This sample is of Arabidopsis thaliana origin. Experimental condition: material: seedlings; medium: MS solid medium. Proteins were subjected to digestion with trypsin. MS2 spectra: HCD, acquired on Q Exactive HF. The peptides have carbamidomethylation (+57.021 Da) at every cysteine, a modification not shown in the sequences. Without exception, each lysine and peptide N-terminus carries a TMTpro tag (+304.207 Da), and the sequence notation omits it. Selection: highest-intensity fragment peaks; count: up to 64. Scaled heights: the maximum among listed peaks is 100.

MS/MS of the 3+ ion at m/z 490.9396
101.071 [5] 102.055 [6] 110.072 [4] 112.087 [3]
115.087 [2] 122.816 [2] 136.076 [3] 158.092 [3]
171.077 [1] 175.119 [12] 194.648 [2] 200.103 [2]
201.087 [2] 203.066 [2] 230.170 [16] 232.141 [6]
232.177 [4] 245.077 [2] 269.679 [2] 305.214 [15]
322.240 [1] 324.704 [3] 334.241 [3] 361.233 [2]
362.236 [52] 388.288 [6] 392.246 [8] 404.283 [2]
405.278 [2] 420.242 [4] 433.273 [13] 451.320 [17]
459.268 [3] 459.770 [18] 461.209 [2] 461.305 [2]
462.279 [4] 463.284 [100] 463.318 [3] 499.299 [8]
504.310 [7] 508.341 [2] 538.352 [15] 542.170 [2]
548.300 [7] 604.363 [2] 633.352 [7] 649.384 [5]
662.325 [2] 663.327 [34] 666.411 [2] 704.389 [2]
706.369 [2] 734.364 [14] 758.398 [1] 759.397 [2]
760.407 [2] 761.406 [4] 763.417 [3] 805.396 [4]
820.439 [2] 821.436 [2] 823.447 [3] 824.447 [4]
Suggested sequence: GADDAAQSK
Match confidence: 99%
Formula: C49[13C]14H105N13[15N]4O22
Calculated mass: 1469.7971 Da
Mass error: -0.1 ppm
Backbone bonds with an ion: 8 of 8
Measured neutral mass: 1469.797 Da
Interpreted peaks:
362.24	b1
663.33	b4
451.32	y1
305.21	intact tag
538.35	y2
734.36	b5
433.27	b2
548.30	b3
649.38	y3-NH3
101.07	imm Q
805.40	b6
324.70	y3-H2O 2+
334.24	a1
666.41	y3
405.28	a2
269.68	y2 2+
706.37	a5